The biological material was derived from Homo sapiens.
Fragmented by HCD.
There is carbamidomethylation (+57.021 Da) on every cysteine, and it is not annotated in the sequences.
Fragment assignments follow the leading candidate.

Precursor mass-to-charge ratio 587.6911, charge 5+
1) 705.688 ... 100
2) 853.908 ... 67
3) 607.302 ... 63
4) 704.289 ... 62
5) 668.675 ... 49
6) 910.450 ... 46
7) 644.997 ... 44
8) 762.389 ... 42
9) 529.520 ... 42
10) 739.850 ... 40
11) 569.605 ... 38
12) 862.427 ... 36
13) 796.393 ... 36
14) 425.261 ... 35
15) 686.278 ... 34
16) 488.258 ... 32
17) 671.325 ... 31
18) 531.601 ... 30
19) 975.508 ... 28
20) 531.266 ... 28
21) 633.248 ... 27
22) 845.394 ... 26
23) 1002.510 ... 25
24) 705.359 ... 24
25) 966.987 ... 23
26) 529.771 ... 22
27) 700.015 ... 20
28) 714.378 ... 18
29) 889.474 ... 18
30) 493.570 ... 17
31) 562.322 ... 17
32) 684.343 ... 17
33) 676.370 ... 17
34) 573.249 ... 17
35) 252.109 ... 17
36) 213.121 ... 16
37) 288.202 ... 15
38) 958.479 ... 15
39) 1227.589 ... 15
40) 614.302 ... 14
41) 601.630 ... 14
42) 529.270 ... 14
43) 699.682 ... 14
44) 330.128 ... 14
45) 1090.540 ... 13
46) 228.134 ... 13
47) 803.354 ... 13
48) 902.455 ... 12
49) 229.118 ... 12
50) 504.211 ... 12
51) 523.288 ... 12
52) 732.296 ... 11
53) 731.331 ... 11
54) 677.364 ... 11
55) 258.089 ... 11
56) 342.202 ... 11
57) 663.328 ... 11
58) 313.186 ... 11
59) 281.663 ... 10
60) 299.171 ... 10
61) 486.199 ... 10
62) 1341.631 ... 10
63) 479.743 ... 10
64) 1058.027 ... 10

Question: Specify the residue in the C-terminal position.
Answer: Arginine, symbol R.

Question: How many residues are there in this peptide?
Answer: Length: 26 residues.

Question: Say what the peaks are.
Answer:
228.134 int(VQ)
229.118 int(VE)
252.109 int(HN)
258.089 b3-H2O
281.663 y4^2+
288.202 y2
299.171 int(AVQ)
313.186 int(QAL)
330.128 int(EEA)
342.202 int(LID)
425.261 y3
479.743 y8-NH3^2+
486.199 b5-H2O
488.258 y8^2+
493.570 y12^3+
504.211 b5
531.266 y13^3+
531.601 y13^3+ isotope
562.322 y4
569.605 y14^3+
607.302 y15^3+
614.302 y10^2+
633.248 b6
644.997 y16^3+
668.675 y17^3+
671.325 y11^2+
676.370 y5
686.278 b7-H2O
704.289 b7
731.331 y12-NH3^2+
739.850 y12^2+
796.393 y13^2+
803.354 b8
845.394 y7-NH3
853.908 y14^2+
862.427 y7
910.450 y15^2+
958.479 y8-NH3
966.987 y16^2+
975.508 y8
1002.510 y17^2+
1058.027 y18-NH3^2+
1090.540 y9
1227.589 y10
1341.631 y11

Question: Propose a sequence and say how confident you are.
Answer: MGSVEEAVQALIDLHNHDLGENHHLR
Confidence in the match: 0.99